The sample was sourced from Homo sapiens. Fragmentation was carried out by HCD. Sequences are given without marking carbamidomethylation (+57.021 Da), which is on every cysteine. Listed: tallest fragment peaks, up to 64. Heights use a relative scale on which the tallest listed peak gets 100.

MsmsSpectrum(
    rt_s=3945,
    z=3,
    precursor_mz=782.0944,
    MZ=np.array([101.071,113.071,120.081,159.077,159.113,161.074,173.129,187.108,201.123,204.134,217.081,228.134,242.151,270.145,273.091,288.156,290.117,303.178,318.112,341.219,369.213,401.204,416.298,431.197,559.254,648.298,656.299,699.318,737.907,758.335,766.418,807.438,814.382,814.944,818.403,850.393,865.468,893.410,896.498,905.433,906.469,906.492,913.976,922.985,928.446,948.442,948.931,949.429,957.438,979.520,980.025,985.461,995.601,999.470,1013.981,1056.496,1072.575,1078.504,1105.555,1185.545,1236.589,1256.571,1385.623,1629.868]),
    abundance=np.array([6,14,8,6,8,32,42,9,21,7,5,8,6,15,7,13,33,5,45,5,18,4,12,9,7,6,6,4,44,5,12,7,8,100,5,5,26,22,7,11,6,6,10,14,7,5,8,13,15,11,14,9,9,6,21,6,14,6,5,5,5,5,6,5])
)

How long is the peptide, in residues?
Residues: 21.

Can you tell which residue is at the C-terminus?
The residue is lysine (K).

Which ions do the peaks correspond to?
416.298 → y3
807.438 → y6
737.907 → y12^2+
766.418 → y13^2+
814.944 → y14^2+
865.468 → y15^2+
922.985 → y16^2+
979.520 → y17^2+
1072.575 → y19^2+
201.123 → b2
288.156 → b3
913.976 → y16-18^2+
270.145 → b3-18
369.213 → b4-18
173.129 → a2
159.113 → internal-VS-28
187.108 → internal-VS
217.081 → internal-DT
228.134 → internal-IN
120.081 → immonium F
980.025 → y17^2+ isotope

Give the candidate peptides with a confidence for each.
{"TVSVLDTPGPPINFVFEDIRK": "99%"}

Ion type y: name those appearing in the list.
y3, y6, y12, y13, y14, y15, y16, y17 and y19.